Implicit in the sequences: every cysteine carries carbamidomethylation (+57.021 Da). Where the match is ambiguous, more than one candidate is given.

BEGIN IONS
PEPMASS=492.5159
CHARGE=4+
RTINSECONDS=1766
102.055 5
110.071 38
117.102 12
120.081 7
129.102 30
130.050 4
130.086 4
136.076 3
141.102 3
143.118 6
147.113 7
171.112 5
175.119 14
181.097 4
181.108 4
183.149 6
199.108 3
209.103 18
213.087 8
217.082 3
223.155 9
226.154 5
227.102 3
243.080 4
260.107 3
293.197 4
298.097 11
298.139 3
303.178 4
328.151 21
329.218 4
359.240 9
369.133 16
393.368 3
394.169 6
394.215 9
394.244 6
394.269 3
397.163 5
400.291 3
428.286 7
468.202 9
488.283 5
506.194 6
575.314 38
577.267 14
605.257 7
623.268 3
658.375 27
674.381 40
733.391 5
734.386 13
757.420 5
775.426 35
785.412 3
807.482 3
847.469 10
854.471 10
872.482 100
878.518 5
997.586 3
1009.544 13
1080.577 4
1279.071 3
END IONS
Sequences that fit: {"KTVVPDSNENPKPAETLK": 0.90}
Calculated mass: 1966.0371 Da
Mass error: -1.3 ppm
Bonds covered: 4 of 17
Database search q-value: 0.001
Neutral mass: 1966.034 Da
Order not fixed by the main ion series: K1-V3, P5-K12, P13-L17
What each peak is: {"y1-H2O": 129.102, "y6": 658.375, "y1": 147.113, "b4": 428.286, "E immonium": 102.055, "b3": 329.218, "y1-NH3": 130.086, "a4": 400.291}
Probable co-eluting peptide: VCHAHPTVSEALR, charge 3, m/z 492.92; its peaks: y1 175.119, b2 260.107, y3 359.240, b3 397.163, b4 468.202, y4 488.283, y5 575.314, b5 605.257, y6 674.381, y7 775.426, y8 872.482, y9 1009.544, y10 1080.577

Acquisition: The sample under study is from Schistosoma mansoni. Sample conditions: material: esophageal fragment of adult worm; time: adult, 45 days after mouse infection. The proteins had been digested by trypsin. The measurements were made on Q Exactive HF.